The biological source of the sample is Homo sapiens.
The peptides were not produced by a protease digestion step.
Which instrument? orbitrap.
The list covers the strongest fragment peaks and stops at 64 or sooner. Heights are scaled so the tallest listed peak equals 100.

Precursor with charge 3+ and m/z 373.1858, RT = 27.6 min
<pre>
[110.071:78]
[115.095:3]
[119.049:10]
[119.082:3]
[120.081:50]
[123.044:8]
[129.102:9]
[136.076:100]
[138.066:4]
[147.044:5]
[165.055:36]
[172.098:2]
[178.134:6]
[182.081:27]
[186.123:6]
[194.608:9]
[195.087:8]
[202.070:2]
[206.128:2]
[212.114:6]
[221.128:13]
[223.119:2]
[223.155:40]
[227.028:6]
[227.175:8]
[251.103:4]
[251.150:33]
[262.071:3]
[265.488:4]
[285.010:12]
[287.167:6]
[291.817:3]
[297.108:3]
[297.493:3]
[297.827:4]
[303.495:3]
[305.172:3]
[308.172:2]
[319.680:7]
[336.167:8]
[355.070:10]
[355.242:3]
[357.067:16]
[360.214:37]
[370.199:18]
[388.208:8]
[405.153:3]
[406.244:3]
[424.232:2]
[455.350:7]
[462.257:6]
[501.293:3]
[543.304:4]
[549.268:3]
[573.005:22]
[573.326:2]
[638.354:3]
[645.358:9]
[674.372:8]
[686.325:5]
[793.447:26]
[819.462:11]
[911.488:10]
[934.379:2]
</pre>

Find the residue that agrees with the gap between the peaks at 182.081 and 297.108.
With a residue mass of 115.027, aspartate (D) matches the gap of 115.027.

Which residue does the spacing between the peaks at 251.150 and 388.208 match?
Between the peaks lies a gap of 137.058, matching histidine (H), for which the residue mass is 137.059.

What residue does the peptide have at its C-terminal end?
It is tyrosine (Y).

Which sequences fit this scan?
HLHGKTFDY
Reliability: 99%

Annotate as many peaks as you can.
imm. H 110.071
imm. F 120.081
imm. Y 136.076
y1 182.081
int(GK) 186.123
b3 2+ 194.608
int(HG) 195.087
b4 2+ 223.119
a2 223.155
b2 251.150
b5 2+ 287.167
y2 297.108
int(LHG) 308.172
a3 360.214
b3-H2O 370.199
b3 388.208
int(HGKT) 424.232
b5 573.326
b6 674.372

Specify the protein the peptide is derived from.
FACT complex subunit SSRP1 (SSRP1, Q08945), residues 224 to 232.

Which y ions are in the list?
y1 and y2.